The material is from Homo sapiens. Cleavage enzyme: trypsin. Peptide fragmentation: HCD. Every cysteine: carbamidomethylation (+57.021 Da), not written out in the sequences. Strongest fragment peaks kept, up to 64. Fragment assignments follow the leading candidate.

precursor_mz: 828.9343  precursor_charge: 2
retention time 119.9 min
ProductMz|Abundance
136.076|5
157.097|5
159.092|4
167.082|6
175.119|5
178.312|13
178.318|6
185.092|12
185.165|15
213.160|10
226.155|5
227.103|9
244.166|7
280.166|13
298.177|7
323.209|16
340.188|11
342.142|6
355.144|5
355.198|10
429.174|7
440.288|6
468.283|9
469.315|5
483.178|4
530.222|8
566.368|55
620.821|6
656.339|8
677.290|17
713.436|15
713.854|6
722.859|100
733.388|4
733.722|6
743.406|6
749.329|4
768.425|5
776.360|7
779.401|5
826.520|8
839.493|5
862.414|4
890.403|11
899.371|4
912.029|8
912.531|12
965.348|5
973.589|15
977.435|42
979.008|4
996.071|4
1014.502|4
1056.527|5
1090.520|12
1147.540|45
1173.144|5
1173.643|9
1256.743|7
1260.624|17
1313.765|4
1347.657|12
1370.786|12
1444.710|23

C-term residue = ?
D, aspartate.

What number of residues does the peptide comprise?
It contains 16 residues.

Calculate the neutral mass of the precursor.
The value is 1655.854 Da, the product of (m/z − 1.00728) and 2.

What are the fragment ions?
722.859 is y14^2+, 1147.540 is y11, 977.435 is y9, 1444.710 is y14, 677.290 is y6, 1260.624 is y12, 185.165 is a2, 280.166 is LPS-H2O internal, 185.092 is PS internal, 1347.657 is y13, 1090.520 is y10, 890.403 is y8, 355.198 is PSLG internal, 213.160 is b2, 468.283 is PSLGI internal, 530.222 is y5, 776.360 is y7, 429.174 is y4, 298.177 is LPS internal, 713.854 is y14-H2O^2+, 342.142 is y3, 167.082 is PS-H2O internal, 157.097 is PS-CO internal, 779.401 is y15^2+

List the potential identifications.
VLPSLGISNVFTSHAD - almost certain, 99%

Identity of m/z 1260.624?
The ion y12 gives the peak at m/z 1260.624; it corresponds to the last 12 residues (LGISNVFTSHAD), charge 1+.

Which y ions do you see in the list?
y3, y4, y5, y6, y7, y8, y9, y10, y11, y12, y13, y14 and y15.

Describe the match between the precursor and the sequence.
Expected m/z 828.9332; deviation +1.3 ppm.